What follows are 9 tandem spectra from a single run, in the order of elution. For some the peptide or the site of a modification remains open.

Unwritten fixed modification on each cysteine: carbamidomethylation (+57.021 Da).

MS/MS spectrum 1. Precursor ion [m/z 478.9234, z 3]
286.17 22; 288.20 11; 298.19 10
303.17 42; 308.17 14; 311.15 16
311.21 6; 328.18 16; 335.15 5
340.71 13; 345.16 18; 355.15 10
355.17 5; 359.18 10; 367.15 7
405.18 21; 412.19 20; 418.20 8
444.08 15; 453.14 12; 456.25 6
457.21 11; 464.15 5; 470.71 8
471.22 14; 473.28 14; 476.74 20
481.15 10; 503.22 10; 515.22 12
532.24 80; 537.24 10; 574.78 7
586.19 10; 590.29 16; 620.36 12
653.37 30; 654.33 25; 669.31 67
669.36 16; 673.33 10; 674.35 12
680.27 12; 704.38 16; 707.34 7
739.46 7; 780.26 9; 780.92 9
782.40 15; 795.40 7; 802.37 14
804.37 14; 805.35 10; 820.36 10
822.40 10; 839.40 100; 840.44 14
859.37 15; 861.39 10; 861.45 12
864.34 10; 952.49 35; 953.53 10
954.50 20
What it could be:
  KPAWIGLHNDGAR	99%
Elemental formula: C64H99N21O17
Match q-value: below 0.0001
Measured neutral mass: 1433.748 Da
Order not shown by the fragments: K1-W4, G11-R13
Assigned peaks: y3 (303.17), int GLH (308.17), y6²⁺ (335.15), y4 (418.20), y9²⁺ (476.74), y5-NH3 (515.22), y5 (532.24), b6 (653.37), y6 (669.31), y7 (782.40), y8-NH3 (822.40), y8 (839.40), y9 (952.49)

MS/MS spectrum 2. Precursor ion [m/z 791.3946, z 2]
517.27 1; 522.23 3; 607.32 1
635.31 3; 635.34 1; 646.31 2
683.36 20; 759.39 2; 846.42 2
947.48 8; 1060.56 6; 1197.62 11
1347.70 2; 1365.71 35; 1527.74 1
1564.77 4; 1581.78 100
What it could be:
  SEPAHLTSIEEVNR	99%
Elemental formula: C66H108N20O25
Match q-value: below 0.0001
Measured neutral mass: 1580.775 Da
Order not shown by the fragments: S1-E2, P3-A4, E11-R14
Assigned peaks: y4 (517.27), b5 (522.23), a6 (607.32), b6 (635.31), y5 (646.31), y12²⁺ (683.36), y6 (759.39), y7 (846.42), y8 (947.48), y9 (1060.56), y10 (1197.62), y12-H2O (1347.70), y12 (1365.71), p (1581.78)

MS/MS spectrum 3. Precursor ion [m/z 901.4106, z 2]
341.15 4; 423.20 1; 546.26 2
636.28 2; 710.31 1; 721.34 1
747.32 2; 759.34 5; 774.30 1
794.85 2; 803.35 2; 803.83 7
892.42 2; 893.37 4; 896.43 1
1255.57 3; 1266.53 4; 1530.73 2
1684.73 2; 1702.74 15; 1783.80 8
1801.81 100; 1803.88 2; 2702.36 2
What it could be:
  VPSDTFFDKEDGTTDK	60%
Measured neutral mass: 1800.807 Da
Assigned peaks: y6 (636.28), y7-H2O (747.32), y14²⁺ (803.35), p-H2O²⁺ (892.42), y15-H2O (1684.73), y15 (1702.74), p (1801.81)

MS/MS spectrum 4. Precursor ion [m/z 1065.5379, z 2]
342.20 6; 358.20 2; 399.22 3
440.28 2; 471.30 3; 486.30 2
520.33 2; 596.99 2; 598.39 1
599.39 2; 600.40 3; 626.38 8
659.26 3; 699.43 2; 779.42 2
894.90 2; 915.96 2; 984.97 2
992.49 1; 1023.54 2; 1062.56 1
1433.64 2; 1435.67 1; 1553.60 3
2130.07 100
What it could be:
  GKDLLVAYYDVDYEKNPK	90%
Elemental formula: C98H148N22O31
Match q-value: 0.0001
Measured neutral mass: 2129.061 Da
Order not shown by the fragments: G1-V6, V11-E14, N16-K18
Assigned peaks: y3 (358.20), y4 (486.30), b6 (626.38), y8 (992.49), b9 (1023.54), y11 (1433.64), p (2130.07)

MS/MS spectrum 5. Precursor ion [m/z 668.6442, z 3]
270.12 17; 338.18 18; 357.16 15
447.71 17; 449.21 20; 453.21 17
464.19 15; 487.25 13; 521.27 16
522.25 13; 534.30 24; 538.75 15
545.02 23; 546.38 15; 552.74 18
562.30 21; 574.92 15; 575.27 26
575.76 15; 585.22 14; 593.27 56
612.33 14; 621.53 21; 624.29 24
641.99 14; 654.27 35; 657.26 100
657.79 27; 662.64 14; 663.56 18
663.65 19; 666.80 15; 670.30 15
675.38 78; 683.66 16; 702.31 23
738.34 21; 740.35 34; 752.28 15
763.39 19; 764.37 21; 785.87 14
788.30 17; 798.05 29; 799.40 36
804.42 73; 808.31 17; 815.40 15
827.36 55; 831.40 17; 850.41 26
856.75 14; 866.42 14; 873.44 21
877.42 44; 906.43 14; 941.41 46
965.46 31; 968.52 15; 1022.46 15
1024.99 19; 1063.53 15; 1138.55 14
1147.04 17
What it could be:
  REYLLECVNGIGM[+15.9949]DYR	99%
Elemental formula: C85H134N24O28S2
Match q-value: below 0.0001
Measured neutral mass: 2002.911 Da
Order not shown by the fragments: R1-Y3, C7-V8, G10-I11, G12-M13, Y15-R16
Assigned peaks: y2 (338.18), b3 (449.21), y3 (453.21), a4 (534.30), b4 (562.30), y5-CH4SO (593.27), y5 (657.26), p-H2O³⁺ (662.64), b5 (675.38), b6 (804.42), y7 (827.36), y8 (941.41), y9-H2O (1022.46), b8 (1063.53)

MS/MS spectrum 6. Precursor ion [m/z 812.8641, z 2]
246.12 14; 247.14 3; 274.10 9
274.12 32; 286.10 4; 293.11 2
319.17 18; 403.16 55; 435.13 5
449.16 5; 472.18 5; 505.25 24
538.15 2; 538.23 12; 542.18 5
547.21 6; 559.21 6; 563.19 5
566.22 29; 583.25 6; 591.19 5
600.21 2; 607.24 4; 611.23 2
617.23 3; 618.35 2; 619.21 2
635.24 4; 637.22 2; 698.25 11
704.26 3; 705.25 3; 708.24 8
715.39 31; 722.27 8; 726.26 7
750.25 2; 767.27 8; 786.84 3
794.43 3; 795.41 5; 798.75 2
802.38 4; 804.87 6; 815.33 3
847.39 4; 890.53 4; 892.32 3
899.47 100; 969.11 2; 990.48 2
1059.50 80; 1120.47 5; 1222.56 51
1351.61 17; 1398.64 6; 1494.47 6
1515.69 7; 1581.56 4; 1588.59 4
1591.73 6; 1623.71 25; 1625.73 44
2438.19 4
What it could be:
  SWEYCSPPLWGSR	99%
Elemental formula: C74H101N19O21S
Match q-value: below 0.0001
Measured neutral mass: 1623.714 Da
Order not shown by the fragments: S1-W2, S6-P7, P8-L9, G11-R13
Assigned peaks: a2 (246.12), b2 (274.12), int EY (293.11), y3 (319.17), b3 (403.16), y4 (505.25), a4 (538.23), b4 (566.22), a5 (698.25), b5-H2O (708.24), y6 (715.39), b5 (726.26), y7-H2O (794.43), y7-NH3 (795.41), b7-H2O (892.32), y8 (899.47), y9 (1059.50), b9 (1120.47), y10 (1222.56), y11 (1351.61)

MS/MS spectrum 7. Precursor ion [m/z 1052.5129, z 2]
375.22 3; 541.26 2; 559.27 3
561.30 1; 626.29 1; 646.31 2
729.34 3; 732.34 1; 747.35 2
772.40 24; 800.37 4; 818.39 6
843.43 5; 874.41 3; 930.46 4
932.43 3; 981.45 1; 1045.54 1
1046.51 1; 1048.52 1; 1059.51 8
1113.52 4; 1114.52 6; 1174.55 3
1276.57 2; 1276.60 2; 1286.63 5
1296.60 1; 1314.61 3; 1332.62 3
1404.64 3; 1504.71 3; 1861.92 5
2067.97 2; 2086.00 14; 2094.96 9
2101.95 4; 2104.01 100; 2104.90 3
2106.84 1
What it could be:
  SGDLSASTARVESAPNWLDK	90%
Elemental formula: C89H142N26O33
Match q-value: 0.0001
Source protein: Scavenger receptor cysteine-rich type 1 protein M130-like (LOC122140397, A0A9R0AKD7)
Measured neutral mass: 2103.011 Da
Order not shown by the fragments: S1-V11, P15-N16, L18-K20
Assigned peaks: y3 (375.22), y4 (561.30), int PNWLD (626.29), y6 (772.40), y7 (843.43), y8 (930.46), y9 (1059.51), b12 (1174.55), b14-H2O (1314.61), b14 (1332.62), p (2104.01)

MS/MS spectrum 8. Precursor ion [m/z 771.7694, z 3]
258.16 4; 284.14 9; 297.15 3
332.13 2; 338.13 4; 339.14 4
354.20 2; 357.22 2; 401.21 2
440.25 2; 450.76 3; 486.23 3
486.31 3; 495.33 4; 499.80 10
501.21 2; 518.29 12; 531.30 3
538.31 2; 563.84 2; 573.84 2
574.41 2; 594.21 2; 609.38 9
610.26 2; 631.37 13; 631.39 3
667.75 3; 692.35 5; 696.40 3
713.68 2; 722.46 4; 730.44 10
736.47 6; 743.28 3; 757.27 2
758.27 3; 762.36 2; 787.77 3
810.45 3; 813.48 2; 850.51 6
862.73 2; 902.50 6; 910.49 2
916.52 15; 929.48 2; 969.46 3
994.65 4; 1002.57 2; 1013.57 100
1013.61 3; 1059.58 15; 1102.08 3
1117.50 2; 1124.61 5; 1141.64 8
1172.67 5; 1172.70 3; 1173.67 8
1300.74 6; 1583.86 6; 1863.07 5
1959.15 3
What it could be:
  SSYINKPLVGLQPWVLGGTVGK	70%
  SSYINKPLVGLQPWVIGGTVGK	20%
Mass alone cannot separate the I and L versions.
Measured neutral mass: 2312.286 Da
Assigned peaks under the best match: int PW (284.14), b3 (338.13), y6 (518.29), y7 (631.37), y8 (730.44), y9 (916.52), b9 (1002.57), y10 (1013.57), b10 (1059.58), y11-NH3 (1124.61), y11 (1141.64), b11 (1172.67), b12 (1300.74), b14 (1583.86), y18 (1863.07), y19-NH3 (1959.15)

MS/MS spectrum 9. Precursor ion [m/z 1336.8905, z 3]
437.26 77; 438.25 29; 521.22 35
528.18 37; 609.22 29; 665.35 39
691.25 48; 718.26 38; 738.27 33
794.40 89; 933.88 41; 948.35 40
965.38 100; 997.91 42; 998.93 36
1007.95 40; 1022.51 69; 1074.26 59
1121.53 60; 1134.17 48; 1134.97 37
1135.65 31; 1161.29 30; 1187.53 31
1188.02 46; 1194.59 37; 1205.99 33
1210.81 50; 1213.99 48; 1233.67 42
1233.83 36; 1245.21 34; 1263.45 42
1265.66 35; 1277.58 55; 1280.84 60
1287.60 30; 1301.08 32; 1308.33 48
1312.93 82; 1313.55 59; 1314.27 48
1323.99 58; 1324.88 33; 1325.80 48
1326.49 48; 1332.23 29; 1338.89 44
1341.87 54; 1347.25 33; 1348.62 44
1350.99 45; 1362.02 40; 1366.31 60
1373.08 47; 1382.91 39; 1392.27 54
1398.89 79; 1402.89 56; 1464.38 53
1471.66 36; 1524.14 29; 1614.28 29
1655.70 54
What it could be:
  EDSYNENIGEEEVEEVEEFDEDDLEDLEDIYVR	90%
Elemental formula: C169H246N38O75
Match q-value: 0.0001
Source protein: Complement component c3b, tandem duplicate 2 (LOC109047018, A0A8C2FSH7)
Measured neutral mass: 4007.650 Da
Order not shown by the fragments: E1-N5, N7-I8, G9-E17, E18-E25, D26-L27, D29-I30, Y31-R33
Assigned peaks: y3 (437.26), int EDIY (521.22), b5 (609.22), y5 (665.35), b6 (738.27), y6 (794.40), b8-NH3 (948.35), b8 (965.38), y16-H2O²⁺ (998.93), y16²⁺ (1007.95), y8 (1022.51), b11-NH3 (1263.45)

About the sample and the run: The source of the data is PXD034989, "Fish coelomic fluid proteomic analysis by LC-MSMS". The peptides come from proteins digested with trypsin. The mass spectrometer used for acquisition was timsTOF Pro.